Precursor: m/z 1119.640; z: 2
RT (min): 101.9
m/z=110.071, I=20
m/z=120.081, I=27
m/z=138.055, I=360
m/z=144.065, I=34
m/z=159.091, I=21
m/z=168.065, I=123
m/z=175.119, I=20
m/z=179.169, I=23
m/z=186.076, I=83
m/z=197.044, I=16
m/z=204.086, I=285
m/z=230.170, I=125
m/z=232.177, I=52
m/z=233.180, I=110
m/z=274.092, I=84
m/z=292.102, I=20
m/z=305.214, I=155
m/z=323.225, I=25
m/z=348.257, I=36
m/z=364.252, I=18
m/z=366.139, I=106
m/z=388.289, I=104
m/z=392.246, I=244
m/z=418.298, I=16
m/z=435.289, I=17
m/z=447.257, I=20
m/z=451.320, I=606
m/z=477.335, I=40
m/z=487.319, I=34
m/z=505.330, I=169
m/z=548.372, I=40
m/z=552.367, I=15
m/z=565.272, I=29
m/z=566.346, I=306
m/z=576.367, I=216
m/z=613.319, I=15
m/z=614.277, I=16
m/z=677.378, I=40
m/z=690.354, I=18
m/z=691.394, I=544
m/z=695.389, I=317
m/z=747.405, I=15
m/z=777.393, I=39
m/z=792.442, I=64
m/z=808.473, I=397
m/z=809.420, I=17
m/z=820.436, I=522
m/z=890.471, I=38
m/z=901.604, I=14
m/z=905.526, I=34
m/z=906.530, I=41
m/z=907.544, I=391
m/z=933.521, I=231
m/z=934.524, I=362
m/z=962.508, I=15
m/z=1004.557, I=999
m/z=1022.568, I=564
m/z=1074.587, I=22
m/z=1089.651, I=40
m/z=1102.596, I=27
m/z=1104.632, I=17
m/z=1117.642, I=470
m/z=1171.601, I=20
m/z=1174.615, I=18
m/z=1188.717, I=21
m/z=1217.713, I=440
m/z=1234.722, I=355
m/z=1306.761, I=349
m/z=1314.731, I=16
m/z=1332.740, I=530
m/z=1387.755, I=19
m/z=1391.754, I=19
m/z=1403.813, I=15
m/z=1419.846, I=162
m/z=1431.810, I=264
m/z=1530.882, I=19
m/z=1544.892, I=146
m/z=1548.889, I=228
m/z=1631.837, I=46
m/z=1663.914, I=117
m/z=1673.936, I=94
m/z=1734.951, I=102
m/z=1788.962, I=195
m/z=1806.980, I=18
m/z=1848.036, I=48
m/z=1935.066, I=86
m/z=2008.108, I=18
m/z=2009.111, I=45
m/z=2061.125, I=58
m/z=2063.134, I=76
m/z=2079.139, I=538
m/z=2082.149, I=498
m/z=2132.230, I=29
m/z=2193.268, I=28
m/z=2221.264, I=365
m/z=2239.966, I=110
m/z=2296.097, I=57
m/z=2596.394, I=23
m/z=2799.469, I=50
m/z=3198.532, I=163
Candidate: (+304.21)-SLADELALVDVLEDK(+304.21), 99%
Calculated mass: 2237.2652 Da | Protein's organism: Rattus norvegicus | Precursor neutral mass: 2237.265 Da
Annotation: 305.214 = whole tag; 364.252 = a1+; 392.246 = b1+; 451.320 = y1+; 477.335 = a2+; 487.319 = b2-H2O+; 505.330 = b2+; 548.372 = a3+; 566.346 = y2+; 576.367 = b3+; 677.378 = y3-H2O+; 691.394 = b4+; 695.389 = y3+; 792.442 = a5+; 808.473 = y4+; 820.436 = b5+; 905.526 = a6+; 907.544 = y5+; 933.521 = b6+; 1004.557 = b7+; 1022.568 = y6+; 1089.651 = a8+; 1117.642 = b8+; 1234.722 = y8+

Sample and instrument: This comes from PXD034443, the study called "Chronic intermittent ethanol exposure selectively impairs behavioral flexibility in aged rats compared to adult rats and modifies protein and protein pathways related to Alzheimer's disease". This sample is of Rattus norvegicus origin. Sample details: material: hippocampus; time: aged (70 weeks old at start); tmt mix: ethanol gavage and water gavage rats; fraction: 19. The digest was prepared with trypsin. The peptides were measured on Q Exactive HF.